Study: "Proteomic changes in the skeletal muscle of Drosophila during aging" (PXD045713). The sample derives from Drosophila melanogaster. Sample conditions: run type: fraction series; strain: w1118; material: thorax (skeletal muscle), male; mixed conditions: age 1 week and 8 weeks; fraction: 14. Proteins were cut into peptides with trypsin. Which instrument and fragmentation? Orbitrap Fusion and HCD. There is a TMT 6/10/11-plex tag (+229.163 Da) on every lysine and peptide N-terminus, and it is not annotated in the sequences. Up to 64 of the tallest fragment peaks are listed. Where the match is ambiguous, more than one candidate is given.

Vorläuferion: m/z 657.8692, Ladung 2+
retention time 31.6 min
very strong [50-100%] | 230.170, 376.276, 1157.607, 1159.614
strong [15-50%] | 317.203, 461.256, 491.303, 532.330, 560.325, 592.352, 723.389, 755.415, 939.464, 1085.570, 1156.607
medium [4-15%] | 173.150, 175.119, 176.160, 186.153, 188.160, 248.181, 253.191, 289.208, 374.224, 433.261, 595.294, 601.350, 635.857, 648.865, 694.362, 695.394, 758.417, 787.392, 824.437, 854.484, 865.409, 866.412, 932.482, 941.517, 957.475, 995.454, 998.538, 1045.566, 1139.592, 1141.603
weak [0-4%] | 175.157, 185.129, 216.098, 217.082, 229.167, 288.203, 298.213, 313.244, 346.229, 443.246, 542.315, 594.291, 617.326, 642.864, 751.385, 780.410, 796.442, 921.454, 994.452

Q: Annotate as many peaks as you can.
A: {"376.28": "y1 +K", "491.30": "y2 +D", "592.35": "y3 +T", "755.42": "y4 +Y", "854.48": "y5 +V", "941.52": "y6 +S", "998.54": "y7 +G", "317.20": "b1 +S", "374.22": "b2 +G", "461.26": "b3 +S", "560.33": "b4 +V", "723.39": "b5 +Y", "824.44": "b6 +T", "939.46": "b7 +D", "443.25": "b3-18", "542.32": "b4-18", "921.45": "b7-18", "289.21": "a1", "346.23": "a2", "433.26": "a3", "532.33": "a4", "695.39": "a5", "796.44": "a6", "648.87": "precursor-18^2", "217.08": "int. TD", "230.17": "cleaved tag"}

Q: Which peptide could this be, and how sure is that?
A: {"SGSVYTDK": "99%"}

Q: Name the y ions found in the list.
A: y1, y2, y3, y4, y5, y6 and y7.

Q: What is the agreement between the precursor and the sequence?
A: The computed m/z is 657.8689; the error is therefore +0.4 ppm.

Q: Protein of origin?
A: FI16806p1 (Dm_3R:88623, Q0KI39), residues 227 to 234.